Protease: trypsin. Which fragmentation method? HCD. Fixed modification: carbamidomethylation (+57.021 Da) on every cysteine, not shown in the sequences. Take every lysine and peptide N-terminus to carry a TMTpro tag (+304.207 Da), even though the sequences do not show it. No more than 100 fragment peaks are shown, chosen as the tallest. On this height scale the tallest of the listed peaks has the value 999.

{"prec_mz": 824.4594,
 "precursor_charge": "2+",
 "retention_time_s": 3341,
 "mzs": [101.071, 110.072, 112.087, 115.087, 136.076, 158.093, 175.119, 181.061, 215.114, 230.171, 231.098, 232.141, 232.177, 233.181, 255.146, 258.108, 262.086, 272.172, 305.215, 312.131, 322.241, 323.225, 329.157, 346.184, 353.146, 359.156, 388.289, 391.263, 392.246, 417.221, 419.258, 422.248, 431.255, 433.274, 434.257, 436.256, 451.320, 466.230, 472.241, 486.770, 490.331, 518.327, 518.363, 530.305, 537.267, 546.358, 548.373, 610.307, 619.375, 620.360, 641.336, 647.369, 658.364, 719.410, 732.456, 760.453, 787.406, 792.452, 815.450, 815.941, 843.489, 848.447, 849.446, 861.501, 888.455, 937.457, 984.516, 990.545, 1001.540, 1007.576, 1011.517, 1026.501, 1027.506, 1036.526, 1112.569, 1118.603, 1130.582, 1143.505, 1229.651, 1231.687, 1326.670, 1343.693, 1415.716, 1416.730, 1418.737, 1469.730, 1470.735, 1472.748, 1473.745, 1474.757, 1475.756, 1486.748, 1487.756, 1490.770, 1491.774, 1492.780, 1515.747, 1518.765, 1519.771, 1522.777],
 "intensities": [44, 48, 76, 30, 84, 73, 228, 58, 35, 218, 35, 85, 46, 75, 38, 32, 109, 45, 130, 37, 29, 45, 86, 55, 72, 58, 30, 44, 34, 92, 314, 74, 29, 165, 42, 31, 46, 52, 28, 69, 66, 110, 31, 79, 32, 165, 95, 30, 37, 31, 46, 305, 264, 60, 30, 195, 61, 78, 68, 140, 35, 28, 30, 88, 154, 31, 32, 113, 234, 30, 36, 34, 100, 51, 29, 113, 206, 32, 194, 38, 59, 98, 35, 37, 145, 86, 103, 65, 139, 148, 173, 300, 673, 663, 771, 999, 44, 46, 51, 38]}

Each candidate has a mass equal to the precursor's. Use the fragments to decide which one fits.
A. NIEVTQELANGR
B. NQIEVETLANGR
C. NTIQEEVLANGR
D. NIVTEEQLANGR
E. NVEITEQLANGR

Answer: E
b and y ion matches: 13 for A, 9 for B, 9 for C, 14 for D and 19 for E.

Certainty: fairly confident
Fragment ions:
- 101.071: imm. Q
- 112.087: imm. R-NH3
- 158.093: y1-NH3
- 175.119: y1
- 215.114: y2-NH3
- 232.141: y2
- 305.215: whole tag
- 329.157: y3-NH3
- 346.184: y3
- 359.156: internal-TEQ
- 391.263: a1
- 417.221: y4
- 419.258: b1
- 472.241: internal-ITEQ
- 490.331: a2
- 518.327: b2
- 530.305: y5
- 619.375: a3
- 641.336: y6-NH3
- 647.369: b3
- 658.364: y6
- 732.456: a4
- 760.453: b4
- 787.406: y7
- 815.450: prec-H2O^2
- 815.941: prec-NH3^2
- 843.489: b5-H2O
- 861.501: b5
- 888.455: y8
- 984.516: y9-NH3
- 990.545: b6
- 1001.540: y9
- 1112.569: y10-H2O
- 1118.603: b7
- 1130.582: y10
- 1229.651: y11
- 1231.687: b8